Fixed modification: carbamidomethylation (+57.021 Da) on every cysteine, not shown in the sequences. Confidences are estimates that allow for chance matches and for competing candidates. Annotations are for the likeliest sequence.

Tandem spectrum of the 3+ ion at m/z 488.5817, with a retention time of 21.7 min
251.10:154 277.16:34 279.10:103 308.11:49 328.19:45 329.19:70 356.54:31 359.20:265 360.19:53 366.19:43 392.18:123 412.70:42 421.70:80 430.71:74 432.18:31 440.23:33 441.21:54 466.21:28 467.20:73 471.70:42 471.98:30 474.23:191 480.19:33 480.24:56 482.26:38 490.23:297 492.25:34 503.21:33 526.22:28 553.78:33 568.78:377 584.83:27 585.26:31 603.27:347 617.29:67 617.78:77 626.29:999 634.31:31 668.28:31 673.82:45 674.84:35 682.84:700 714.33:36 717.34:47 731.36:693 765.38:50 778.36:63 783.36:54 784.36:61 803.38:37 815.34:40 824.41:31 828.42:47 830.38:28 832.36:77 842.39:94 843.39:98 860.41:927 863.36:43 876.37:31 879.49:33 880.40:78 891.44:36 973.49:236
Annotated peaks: 359.20 (y3 +SPR) | 474.23 (y4 +D) | 603.27 (y5 +E) | 731.36 (y6 +K) | 366.19 (y6 2+) | 860.41 (y7 +E) | 430.71 (y7 2+) | 973.49 (y8 +I) | 568.78 (y9 2+ +Y) | 626.29 (y10 2+ +D) | 682.84 (y11 2+ +L) | 585.26 (y5-H2O) | 714.33 (y6-NH3) | 842.39 (y7-H2O) | 421.70 (y7-H2O 2+) | 617.29 (y10-H2O 2+) | 617.78 (y10-NH3 2+) | 673.82 (y11-H2O 2+) | 392.18 (int. LDY) | 843.39 (y7-H2O iso1)
Possible peptides:
1) VLDYIEKEDSPR (99%)
PTMs: none; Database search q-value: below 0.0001; Precursor neutral mass: 1462.723 Da; Residues the ladder does not order: S10-R12

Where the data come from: Organism: Flavobacterium sp. F52. Experimental condition: strain: DSM2064 (UW101); material: whole cells; medium: minimal A medium with xyloglucan. Digestion: trypsin. The instrument in this experiment was Orbitrap Fusion.